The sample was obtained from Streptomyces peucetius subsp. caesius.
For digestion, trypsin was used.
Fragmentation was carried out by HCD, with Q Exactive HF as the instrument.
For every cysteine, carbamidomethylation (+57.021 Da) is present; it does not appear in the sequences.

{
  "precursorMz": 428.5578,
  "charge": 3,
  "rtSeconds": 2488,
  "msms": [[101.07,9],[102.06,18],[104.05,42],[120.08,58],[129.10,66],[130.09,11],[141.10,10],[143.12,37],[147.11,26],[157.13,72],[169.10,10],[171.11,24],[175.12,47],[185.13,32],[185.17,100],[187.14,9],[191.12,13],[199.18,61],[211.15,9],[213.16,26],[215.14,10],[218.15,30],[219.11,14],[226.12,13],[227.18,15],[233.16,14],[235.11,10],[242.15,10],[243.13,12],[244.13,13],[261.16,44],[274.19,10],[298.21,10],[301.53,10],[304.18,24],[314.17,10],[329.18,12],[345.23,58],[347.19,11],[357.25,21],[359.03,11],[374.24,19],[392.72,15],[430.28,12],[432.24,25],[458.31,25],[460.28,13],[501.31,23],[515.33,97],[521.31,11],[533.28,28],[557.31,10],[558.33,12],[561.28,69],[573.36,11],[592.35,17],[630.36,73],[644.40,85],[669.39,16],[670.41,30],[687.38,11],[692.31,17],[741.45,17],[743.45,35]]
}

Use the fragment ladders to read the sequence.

The precursor appears at m/z 428.5578 with charge 3+; its neutral mass is 1282.652 Da.

Reading the y ions from the C-terminus, with water plus a proton (19.018) as the start:
y1 147.11: +128.09 = K
y2 261.16: +114.05 = N
y3 374.24: +113.08 = L/I
y4 521.31: +147.07 = F
y5 592.35: +71.04 = A
Last y ion to MH+: 691.31 = an unread stretch

Starting from a proton (1.007), the b series reads from the N-terminus:
b2 304.18: +303.17 = perhaps F + R (order unknown)
b3 432.24: +128.06 = Q
b4 561.28: +129.04 = E
b5 692.31: +131.03 = M

Reading, N- to C-terminus: [303.17]QEMAFLNK (unresolved stretches are given as masses). L is written for L/I.

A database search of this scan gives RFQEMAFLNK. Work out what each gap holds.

The gap of 303.17 is RF, calculated 303.170.
The peptide's calculated mass is 1282.649 Da.

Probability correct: 99%
Interpreted peaks:
* 101.07 = Q immonium
* 102.06 = E immonium
* 104.05 = M immonium
* 120.08 = F immonium
* 129.10 = y1-H2O
* 130.09 = y1-NH3
* 147.11 = y1
* 244.13 = y2-NH3
* 261.16 = y2
* 304.18 = b2
* 374.24 = y3
* 432.24 = b3
* 521.31 = y4
* 533.28 = a4
* 561.28 = b4
* 592.35 = y5
* 692.31 = b5